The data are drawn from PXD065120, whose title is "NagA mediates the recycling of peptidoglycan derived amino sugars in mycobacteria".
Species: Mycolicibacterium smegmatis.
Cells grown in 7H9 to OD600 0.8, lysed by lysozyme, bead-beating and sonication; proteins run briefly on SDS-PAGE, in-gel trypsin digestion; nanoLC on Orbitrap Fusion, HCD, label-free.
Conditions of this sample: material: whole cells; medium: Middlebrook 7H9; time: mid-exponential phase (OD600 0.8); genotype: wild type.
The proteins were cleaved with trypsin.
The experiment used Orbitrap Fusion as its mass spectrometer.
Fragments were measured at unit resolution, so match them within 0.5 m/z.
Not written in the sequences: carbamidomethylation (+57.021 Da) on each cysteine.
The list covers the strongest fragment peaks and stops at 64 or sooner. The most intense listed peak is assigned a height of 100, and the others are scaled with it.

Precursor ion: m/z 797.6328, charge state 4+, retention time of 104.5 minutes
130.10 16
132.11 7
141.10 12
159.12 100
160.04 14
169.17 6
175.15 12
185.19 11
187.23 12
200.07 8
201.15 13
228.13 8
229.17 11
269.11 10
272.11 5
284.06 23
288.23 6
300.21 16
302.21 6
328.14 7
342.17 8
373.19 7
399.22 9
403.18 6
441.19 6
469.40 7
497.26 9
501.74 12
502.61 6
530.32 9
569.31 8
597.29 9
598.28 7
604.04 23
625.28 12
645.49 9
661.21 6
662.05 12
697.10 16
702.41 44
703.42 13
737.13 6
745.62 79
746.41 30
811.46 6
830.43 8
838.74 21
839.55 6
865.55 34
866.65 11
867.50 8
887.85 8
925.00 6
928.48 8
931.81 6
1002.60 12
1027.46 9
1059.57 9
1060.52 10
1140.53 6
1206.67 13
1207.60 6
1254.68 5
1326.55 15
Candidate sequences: {"ADIVEVMHTSQDWWPADFGHYGPLFIR": "99%"}
PTMs: none; Molecular formula: C149H207N37O40S; Monoisotopic mass: 3186.5022 Da; Mass error: -0.0 ppm; Matched intensity: 58%; Cleavages seen: 15 of 26; Organism: Mycolicibacterium smegmatis; Neutral mass: 3186.502 Da; Residues the ladder does not order: A1-D2, E5-D12, A16-D17, P23-F25
Marked peaks:
| m/z | ion |
|---|---|
| 175.15 | y1+ |
| 288.23 | y2+ |
| 645.49 | y5+ |
| 702.41 | y6+ |
| 865.55 | y7+ |
| 1002.60 | y8+ |
| 501.74 | y8++ |
| 1059.57 | y9+ |
| 1206.67 | y10+ |
| 604.04 | y10++ |
| 697.10 | y12++ |
| 745.62 | y13++ |
| 497.26 | y13+++ |
| 838.74 | y14++ |
| 187.23 | b2+ |
| 300.21 | b3+ |
| 399.22 | b4+ |
| 1326.55 | b12+ |
| 169.17 | b2-H2O+ |
| 272.11 | a3+ |
| 530.32 | y9++ or y4-H2O+ |
| 159.12 | imm(W) |
| 703.42 | y6+ isotope |
| 866.65 | y7+ isotope |
| 1207.60 | y10+ isotope |